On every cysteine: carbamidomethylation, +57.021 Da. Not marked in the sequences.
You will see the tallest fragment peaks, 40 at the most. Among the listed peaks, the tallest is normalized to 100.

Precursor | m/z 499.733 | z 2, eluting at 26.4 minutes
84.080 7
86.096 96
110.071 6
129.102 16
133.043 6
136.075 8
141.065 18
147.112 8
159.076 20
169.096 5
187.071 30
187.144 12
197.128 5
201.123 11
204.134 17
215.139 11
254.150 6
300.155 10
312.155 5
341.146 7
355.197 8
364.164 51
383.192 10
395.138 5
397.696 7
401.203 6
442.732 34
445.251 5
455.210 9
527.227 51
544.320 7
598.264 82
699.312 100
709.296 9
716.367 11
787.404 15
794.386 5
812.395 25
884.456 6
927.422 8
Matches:
  ADLTAYCGK | secure, 99%
Modified residues: only the fixed ones
Molecular formula: C42H67N11O15S
Explained intensity: 80%
Bond coverage: 8 of 8
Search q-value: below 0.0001
Peak identities:
84.080	immonium K-NH3
86.096	immonium L/I
129.102	y1-H2O
133.043	immonium C(cam)
136.075	immonium Y
147.112	y1
159.076	a2
187.071	b2
187.144	int(LT-CO)
197.128	int(LT-H2O)
204.134	y2
215.139	int(LT)
300.155	b3
364.164	y3
383.192	b4-H2O
395.138	int(AYC)
397.696	y7-H2O^2
401.203	b4
455.210	y8-H2O^2
527.227	y4
598.264	y5
699.312	y6
794.386	y7-H2O
812.395	y7
927.422	y8

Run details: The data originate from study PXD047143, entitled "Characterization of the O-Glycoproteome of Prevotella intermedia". Taxonomy: Prevotella intermedia ATCC 25611 = DSM 20706. Conditions of this sample: strain: ATCC 25611. Digested with trypsin. Instrument: Orbitrap Fusion Lumos.